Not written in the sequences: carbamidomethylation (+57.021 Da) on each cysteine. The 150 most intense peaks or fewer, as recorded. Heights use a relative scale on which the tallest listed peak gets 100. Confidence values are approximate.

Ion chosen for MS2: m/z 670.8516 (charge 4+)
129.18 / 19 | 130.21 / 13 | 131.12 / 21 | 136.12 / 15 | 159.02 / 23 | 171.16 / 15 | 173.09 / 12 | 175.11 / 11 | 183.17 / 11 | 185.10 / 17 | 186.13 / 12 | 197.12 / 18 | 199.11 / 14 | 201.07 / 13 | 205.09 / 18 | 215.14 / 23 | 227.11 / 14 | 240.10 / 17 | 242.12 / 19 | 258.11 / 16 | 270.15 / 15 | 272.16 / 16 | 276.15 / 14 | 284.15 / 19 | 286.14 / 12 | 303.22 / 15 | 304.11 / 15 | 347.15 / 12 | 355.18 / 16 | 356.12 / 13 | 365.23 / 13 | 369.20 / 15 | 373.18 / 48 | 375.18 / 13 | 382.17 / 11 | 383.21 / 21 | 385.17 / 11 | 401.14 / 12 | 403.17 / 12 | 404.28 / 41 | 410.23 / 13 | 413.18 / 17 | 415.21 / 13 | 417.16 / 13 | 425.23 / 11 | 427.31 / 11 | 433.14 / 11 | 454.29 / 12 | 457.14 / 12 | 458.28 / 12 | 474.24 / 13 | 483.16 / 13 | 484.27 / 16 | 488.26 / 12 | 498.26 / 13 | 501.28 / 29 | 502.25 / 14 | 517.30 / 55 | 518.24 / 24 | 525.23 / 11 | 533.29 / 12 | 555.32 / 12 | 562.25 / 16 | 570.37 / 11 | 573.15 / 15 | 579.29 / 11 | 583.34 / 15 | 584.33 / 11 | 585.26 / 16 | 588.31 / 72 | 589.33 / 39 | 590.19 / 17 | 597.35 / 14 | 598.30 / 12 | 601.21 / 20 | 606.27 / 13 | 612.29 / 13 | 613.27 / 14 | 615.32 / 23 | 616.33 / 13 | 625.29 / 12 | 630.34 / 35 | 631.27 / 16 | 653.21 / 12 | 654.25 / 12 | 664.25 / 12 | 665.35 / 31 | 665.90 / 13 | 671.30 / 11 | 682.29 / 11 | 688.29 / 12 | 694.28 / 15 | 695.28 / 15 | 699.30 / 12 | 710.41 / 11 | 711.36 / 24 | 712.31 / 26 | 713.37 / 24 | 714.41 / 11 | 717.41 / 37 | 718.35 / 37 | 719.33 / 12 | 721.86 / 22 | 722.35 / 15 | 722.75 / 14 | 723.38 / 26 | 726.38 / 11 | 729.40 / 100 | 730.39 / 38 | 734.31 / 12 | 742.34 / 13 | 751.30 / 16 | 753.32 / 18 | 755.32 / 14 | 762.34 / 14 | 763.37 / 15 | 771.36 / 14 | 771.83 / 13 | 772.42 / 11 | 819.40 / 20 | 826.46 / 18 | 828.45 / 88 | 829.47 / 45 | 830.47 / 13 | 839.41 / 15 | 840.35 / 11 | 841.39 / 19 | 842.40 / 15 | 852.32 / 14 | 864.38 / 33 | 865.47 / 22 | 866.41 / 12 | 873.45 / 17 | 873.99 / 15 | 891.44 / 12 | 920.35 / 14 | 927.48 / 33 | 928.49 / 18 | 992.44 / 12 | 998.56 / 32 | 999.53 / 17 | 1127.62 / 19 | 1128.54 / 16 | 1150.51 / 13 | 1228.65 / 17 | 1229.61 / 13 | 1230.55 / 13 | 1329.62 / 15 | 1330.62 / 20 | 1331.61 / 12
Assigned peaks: -
Candidates: none found
Neutral mass: 2679.377 Da

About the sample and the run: Organism of origin: Trichodesmium erythraeum IMS101. Experimental condition: strain: IMS101. Protease: trypsin. Source instrument: Orbitrap Fusion. Fragments were measured at unit resolution, so match them within 0.5 m/z.